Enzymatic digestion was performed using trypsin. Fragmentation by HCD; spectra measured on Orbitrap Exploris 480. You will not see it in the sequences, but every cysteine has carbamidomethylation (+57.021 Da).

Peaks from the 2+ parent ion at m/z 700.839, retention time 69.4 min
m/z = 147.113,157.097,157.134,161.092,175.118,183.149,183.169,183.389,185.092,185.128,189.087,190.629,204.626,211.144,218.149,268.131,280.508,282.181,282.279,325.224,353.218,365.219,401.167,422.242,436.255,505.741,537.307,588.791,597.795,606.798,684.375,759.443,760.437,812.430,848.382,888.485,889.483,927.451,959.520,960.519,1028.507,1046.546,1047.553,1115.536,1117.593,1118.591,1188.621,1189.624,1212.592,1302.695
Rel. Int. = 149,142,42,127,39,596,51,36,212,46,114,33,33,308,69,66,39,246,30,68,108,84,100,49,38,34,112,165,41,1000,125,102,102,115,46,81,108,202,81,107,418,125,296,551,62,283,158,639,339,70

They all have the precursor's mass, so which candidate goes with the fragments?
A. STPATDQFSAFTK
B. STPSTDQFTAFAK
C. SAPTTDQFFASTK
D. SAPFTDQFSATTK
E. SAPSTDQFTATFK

Answer: B, STPSTDQFTAFAK.

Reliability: 0.99
Marked peaks: y11^2 606.798, y10 1115.536, y9 1028.507, y11 1212.592, internal-PS 185.092, y8 927.451, y1 147.113, internal-PS-28 157.097, a2 161.092, y6 684.375, y7 812.430, b2 189.087, y5 537.307, internal-PSTD 401.167, y3 365.219, y2 218.149, b3-18 268.131, y11-18^2 597.795, y4 436.255